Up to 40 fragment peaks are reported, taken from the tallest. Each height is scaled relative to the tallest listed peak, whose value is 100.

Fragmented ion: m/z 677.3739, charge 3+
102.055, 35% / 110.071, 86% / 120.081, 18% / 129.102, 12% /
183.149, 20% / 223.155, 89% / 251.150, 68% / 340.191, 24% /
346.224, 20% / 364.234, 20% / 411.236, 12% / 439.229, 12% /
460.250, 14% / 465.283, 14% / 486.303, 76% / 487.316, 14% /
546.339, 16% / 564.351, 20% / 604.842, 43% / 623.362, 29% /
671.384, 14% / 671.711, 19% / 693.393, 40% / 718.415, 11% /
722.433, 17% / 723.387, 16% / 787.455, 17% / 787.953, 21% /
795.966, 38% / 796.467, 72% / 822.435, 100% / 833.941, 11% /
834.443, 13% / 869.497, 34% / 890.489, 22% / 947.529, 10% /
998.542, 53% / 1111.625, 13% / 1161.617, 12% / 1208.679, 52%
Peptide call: HIITVEEPIEFVHPNKK (confident)
Theoretical neutral mass: 2029.0997 Da | Precursor mass error: +0.1 ppm | Share of listed intensity explained: 77% | Bonds covered: 12 of 16 | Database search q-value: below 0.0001 | Protein's organism: Akkermansia muciniphila | Residues the ladder does not order: H1-I2, P14-K17
What each peak is: 486.303 y4 | 623.362 y5 +H | 722.433 y6 +V | 869.497 y7 +F | 998.542 y8 +E | 1111.625 y9 +I | 1208.679 y10 +P | 604.842 y10 2+ | 833.941 y14 2+ | 890.489 y15 2+ +I | 251.150 b2 +HI | 364.234 b3 +I | 465.283 b4 +T | 564.351 b5 +V | 693.393 b6 +E | 822.435 b7 +E | 460.250 b8 2+ +P | 1161.617 b10 +IE | 129.102 y1-H2O | 346.224 b3-H2O | 546.339 b5-H2O | 223.155 a2 | 723.387 int PIEFVH | 102.055 Imm-E | 110.071 Imm-H | 120.081 Imm-F | 834.443 y14 2+ isotope

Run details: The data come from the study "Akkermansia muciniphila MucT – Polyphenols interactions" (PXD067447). The origin of the sample is Akkermansia muciniphila ATCC BAA-835. Conditions of this sample: strain: MucT (ATCC BAA-835); material: cells; medium: basal medium; treatment: vehicle control; time: 21 h. Digestion of the proteins employed trypsin. These are HCD spectra acquired on Orbitrap Exploris 480.